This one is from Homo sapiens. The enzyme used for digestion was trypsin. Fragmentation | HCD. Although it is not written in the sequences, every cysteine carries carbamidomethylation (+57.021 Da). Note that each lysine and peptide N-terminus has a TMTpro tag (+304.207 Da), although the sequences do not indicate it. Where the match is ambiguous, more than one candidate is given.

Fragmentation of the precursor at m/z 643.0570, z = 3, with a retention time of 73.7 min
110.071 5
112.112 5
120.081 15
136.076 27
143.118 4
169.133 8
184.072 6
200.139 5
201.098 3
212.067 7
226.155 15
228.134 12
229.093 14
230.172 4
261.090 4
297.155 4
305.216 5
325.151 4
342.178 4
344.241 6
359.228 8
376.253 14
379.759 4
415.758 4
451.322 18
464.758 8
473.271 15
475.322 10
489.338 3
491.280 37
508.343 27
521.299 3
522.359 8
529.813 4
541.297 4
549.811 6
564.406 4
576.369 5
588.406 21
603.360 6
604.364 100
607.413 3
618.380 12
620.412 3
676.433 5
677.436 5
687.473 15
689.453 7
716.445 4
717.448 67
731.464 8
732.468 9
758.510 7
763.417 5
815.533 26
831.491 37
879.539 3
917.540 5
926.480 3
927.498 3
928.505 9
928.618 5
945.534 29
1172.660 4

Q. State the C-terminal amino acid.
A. Residue: lysine (K).

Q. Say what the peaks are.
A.
y_1 451.322
y_2 508.343
y_3 607.413
b_1 376.253
b_2 475.322
b_3 588.406
b_4 687.473
b_5 758.510
b_6 815.533
b_7 928.618
int(VAG) 228.134
imm. Y 136.076
tag ion 305.216

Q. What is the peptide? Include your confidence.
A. AVLVAGLYDNVGK - near certain